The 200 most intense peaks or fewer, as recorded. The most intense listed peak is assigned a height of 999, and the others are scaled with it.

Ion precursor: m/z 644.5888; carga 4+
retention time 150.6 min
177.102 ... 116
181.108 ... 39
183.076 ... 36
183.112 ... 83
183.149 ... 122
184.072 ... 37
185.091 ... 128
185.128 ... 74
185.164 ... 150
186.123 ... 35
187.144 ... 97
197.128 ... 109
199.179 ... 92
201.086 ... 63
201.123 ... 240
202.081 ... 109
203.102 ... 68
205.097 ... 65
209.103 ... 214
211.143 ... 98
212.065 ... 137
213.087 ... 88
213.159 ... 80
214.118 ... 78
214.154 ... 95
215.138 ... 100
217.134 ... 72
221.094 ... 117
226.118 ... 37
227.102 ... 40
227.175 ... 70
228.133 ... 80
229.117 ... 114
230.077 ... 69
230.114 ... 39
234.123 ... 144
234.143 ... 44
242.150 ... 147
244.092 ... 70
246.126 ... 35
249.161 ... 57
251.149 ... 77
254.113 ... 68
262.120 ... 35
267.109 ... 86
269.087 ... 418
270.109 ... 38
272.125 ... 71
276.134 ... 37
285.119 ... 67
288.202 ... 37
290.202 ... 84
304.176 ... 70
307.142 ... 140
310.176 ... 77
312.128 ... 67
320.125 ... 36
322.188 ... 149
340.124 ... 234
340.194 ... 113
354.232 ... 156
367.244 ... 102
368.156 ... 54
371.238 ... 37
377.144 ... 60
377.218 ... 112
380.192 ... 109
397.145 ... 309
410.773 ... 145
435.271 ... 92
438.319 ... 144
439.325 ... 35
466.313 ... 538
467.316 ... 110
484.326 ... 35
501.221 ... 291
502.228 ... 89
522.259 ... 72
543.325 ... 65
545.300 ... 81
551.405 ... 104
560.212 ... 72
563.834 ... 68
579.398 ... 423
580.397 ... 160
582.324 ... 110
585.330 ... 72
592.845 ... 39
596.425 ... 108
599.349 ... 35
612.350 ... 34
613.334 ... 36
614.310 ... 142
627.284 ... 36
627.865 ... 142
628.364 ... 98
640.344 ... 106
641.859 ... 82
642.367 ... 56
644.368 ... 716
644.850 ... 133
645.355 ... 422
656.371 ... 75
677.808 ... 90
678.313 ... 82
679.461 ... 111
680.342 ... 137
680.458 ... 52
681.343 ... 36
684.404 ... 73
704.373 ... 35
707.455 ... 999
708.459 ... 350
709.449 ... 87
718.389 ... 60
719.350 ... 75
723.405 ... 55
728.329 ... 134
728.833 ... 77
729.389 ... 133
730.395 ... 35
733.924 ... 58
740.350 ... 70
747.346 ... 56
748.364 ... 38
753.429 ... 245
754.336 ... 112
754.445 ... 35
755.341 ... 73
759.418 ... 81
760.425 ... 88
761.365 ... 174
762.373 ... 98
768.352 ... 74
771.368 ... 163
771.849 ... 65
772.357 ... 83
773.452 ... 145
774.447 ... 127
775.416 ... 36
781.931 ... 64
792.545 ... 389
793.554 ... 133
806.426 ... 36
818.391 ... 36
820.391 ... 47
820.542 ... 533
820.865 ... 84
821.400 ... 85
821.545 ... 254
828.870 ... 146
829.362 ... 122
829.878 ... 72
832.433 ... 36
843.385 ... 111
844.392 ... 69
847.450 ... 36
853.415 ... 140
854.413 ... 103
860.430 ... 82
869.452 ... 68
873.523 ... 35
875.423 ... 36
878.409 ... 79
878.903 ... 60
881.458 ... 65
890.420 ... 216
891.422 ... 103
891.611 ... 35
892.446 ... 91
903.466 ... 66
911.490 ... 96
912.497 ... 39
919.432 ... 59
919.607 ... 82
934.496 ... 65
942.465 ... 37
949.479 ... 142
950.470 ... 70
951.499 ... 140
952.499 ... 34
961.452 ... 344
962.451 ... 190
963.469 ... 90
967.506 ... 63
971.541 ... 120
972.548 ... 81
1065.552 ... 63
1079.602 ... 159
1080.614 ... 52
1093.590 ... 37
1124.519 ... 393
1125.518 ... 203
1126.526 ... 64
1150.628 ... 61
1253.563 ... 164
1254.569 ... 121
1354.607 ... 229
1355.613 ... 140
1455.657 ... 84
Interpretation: RPLVLQLVNSTTEYAEFLH[Carbamidomethyl]C[Carbamidomethyl]K (good)
Precursor error: -0.1 ppm | Explained intensity: 38% | Taxon: Mus musculus | Measured neutral mass: 2574.326 Da | Order taken from the database: R1-L3, E16-F17, C20-K21
Fragment assignments:
- y2, 307.142
- y3, 501.221
- y4, 614.310
- y6, 890.420
- y7, 961.452
- y8, 1124.519
- y9, 1253.563
- y9++, 627.284
- y10, 1354.607
- y10++, 677.808
- y11, 1455.657
- y11++, 728.329
- y12++, 771.849
- y13++, 828.870
- y14++, 878.409
- b3, 367.244
- b4, 466.313
- b5, 579.398
- b5++, 290.202
- b6, 707.455
- b6++, 354.232
- b7, 820.542
- b7++, 410.773
- b8, 919.607
- a4, 438.319
- a5, 551.405
- a6, 679.461
- a7, 792.545
- a8, 891.611
- a4 iso1, 439.325
- b4 iso1, 467.316
- y3 iso1, 502.228
- b5 iso1, 580.397
- y10++ iso1, 678.313
- b6 iso1, 708.459
- y11++ iso1, 728.833
- y12++ iso1, 772.357
- a7 iso1, 793.554
- b7 iso1, 821.545
- y6 iso1, 891.422
- y7 iso1, 962.451
- y8 iso1, 1125.518
- y8 iso2, 1126.526
- y9 iso1, 1254.569
- y10 iso1, 1355.613

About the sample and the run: This sample is of Mus musculus origin. Recorded for this sample: genotype: wild type. Protein cleavage by trypsin. Spectra were recorded on Q Exactive Plus using HCD fragmentation.